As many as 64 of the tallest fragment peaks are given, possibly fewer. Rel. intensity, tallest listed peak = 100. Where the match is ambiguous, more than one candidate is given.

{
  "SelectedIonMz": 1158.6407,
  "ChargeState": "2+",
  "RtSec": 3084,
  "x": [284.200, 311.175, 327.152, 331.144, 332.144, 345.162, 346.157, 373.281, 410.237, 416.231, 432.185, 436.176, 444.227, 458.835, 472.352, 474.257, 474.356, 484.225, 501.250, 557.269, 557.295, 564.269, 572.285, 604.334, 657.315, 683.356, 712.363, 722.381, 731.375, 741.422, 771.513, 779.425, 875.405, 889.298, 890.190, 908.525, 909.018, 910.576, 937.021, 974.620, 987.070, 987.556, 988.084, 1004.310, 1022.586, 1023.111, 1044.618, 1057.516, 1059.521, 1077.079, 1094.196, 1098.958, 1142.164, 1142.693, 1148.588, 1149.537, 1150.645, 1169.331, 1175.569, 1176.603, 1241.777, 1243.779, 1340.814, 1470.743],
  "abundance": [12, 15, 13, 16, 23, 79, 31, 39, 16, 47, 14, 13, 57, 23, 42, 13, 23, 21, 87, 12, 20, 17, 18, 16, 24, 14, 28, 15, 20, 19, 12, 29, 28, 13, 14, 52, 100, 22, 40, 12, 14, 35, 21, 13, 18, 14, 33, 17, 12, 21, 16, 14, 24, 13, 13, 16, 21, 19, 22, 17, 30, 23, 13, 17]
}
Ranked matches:
#1 C(+57.02)LAVGPGGYTVVVC(+57.02)IGQIVLLK | good, 90%
Formula: C105H178N26O28S2
Intensity explained: 37%
Bond coverage: 9 of 21
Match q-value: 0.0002
Neutral mass: 2315.267 Da
Order taken from the database: C1-A3, P6-Y9, V13-I18, L20-K22
Ions assigned: 373.28 (y3); 472.35 (y4); 1142.69 (y10); 1241.78 (y11); 1340.81 (y12); 908.53 (y17^2+); 937.02 (y18^2+); 345.16 (b3); 444.23 (b4); 501.25 (b5); 875.41 (b9); 327.15 (b3-H2O); 1057.52 (b11-H2O); 416.23 (a4); 331.14 (C(+57.02)IG internal)

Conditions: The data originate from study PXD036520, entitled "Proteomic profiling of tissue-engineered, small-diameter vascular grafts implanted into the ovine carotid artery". The material is from Ovis aries. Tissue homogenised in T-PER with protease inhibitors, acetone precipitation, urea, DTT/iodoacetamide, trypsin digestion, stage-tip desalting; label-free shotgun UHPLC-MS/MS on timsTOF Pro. The enzyme used for digestion was trypsin. These spectra were measured on timsTOF Pro.